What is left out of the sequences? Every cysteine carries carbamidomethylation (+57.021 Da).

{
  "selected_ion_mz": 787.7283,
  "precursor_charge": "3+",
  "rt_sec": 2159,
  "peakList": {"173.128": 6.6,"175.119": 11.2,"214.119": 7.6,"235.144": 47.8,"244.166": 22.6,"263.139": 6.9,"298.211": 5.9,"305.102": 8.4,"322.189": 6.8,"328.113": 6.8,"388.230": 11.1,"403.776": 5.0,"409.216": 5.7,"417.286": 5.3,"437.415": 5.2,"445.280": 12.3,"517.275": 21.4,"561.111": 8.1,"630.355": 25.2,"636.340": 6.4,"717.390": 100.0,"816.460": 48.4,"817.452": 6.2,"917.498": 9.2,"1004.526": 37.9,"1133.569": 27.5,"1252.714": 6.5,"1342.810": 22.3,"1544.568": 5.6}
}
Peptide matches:
1. YVGTLHNINSEESTVSLENVR (0.99)
PTMs: none | Formula: C100H161N29O37 | Calculated mass: 2360.1608 Da | Mass error: +1.0 ppm | From protein: Uncharacterized protein (SMACR_08244, A0A8S8ZPA0) | Taxon: Sordaria macrospora
Fragment assignments: 175.119 y1, 388.230 y3, 517.275 y4, 630.355 y5, 717.390 y6, 816.460 y7, 917.498 y8, 1004.526 y9, 1133.569 y10, 263.139 b2, 235.144 a2, 214.119 NV internal, 409.216 GTLH internal

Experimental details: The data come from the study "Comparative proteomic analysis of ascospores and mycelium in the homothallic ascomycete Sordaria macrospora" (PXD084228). The sample comes from Sordaria macrospora. The sample: genotype: wild type; medium: SWG medium. Cleaved with trypsin. Data were collected with HCD fragmentation on Q Exactive HF.